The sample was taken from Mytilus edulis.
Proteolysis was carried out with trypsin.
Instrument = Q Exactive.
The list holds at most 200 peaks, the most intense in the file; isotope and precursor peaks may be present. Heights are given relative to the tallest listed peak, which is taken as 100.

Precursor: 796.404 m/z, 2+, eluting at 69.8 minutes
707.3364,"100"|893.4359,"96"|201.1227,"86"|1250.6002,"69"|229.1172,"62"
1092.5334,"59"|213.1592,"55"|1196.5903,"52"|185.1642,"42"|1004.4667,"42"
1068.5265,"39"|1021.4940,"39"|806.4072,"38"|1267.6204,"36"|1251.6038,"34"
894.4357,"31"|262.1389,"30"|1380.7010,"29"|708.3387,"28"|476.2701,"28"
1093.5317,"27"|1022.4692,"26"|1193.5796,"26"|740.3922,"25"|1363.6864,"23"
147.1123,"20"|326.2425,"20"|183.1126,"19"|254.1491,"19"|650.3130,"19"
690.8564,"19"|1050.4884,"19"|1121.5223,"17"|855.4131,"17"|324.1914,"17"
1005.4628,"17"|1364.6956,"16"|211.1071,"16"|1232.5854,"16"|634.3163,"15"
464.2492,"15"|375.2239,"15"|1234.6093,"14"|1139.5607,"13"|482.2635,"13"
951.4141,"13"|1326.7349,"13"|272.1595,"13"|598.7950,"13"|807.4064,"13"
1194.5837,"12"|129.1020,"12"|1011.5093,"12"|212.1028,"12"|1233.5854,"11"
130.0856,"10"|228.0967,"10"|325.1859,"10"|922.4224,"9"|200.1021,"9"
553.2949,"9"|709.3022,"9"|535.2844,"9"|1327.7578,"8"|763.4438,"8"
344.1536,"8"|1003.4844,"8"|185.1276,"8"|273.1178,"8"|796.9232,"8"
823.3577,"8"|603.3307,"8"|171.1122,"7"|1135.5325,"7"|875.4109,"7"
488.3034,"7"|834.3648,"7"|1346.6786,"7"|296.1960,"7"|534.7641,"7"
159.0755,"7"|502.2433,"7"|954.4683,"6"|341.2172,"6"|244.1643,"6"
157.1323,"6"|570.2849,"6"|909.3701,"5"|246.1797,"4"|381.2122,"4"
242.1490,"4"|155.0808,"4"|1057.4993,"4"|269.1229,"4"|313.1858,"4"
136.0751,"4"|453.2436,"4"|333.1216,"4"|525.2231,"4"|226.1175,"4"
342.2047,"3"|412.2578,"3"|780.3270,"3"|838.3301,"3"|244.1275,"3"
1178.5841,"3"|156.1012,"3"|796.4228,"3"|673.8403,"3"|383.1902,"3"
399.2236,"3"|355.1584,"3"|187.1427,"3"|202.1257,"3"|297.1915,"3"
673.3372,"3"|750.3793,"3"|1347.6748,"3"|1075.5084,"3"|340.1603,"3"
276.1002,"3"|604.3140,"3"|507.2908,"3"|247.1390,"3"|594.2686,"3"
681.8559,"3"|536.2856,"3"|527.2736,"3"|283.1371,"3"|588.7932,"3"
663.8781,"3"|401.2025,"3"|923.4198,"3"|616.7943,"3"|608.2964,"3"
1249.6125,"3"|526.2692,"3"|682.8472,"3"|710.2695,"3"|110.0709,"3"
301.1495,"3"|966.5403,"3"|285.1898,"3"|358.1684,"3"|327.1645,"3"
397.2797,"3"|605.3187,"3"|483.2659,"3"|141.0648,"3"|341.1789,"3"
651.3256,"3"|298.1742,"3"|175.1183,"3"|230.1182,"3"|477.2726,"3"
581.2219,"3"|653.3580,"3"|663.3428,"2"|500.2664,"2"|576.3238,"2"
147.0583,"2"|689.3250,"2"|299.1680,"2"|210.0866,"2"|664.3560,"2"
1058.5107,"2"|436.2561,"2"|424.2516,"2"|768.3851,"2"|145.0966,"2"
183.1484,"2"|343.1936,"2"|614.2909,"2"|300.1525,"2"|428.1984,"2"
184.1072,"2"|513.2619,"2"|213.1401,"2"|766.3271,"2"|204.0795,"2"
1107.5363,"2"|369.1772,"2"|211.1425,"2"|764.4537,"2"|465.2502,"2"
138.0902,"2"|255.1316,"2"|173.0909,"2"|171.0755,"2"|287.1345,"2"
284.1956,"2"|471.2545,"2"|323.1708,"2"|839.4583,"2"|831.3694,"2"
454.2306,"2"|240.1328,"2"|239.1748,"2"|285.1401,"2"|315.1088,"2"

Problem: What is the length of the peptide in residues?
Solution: A total of 15 residues.

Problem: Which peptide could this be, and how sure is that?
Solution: EVLGTAQSVGC(+71.04)TIDK, probability 0.90

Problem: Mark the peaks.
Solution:
- 129.10: y1-H2O
- 130.09: y1-NH3
- 141.06: internal-GT-H2O
- 145.10: internal-TA-CO
- 147.11: y1
- 155.08: internal-TA-H2O
- 159.08: internal-GT
- 171.11: internal-LG
- 173.09: internal-TA
- 185.16: internal-VL-CO
- 200.10: internal-AQ
- 201.12: a2
- 202.13: a2 isotope
- 211.11: b2-H2O
- 213.16: internal-VL
- 229.12: b2
- 230.12: b2 isotope
- 244.13: y2-H2O
- 254.15: internal-LGT-H2O
- 262.14: y2
- 269.12: internal-AQS-H2O
- 272.16: internal-LGT
- 276.10: internal-C(+71.04)T
- 283.14: internal-TAQ-H2O
- 287.13: internal-AQS
- 301.15: internal-TAQ
- 315.11: internal-GC(+71.04)T-H2O
- 324.19: b3-H2O
- 333.12: internal-GC(+71.04)T
- 342.20: b3
- 343.19: internal-LGTA
- 358.17: internal-GTAQ
- 375.22: y3
- 381.21: b4-H2O
- 399.22: b4
- 476.27: y4
- 477.27: y4 isotope
- 482.26: b5-H2O
- 483.27: b5-H2O isotope
- 500.27: b5
- 502.24: y9-H2O(2+)
- 553.29: b6-H2O
- 616.79: y12-H2O(2+)
- 650.31: y5
- 673.34: y13-H2O(2+)
- 673.84: y13-H2O(2+) isotope
- 689.33: y6-H2O
- 707.34: y6
- 708.34: y6 isotope
- 768.39: b8-H2O
- 806.41: y7
- 807.41: y7 isotope
- 893.44: y8
- 894.44: y8 isotope
- 1003.48: y9-H2O
- 1004.47: y9-NH3
- 1005.46: y9-NH3 isotope
- 1021.49: y9
- 1075.51: y10-NH3
- 1092.53: y10
- 1093.53: y10 isotope
- 1193.58: y11
- 1194.58: y11 isotope
- 1232.59: y12-H2O
- 1233.59: y12-H2O isotope
- 1250.60: y12
- 1251.60: y12 isotope
- 1363.69: y13
- 1364.70: y13 isotope

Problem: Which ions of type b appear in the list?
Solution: b2, b3, b4 and b5.

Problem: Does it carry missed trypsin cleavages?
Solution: None present.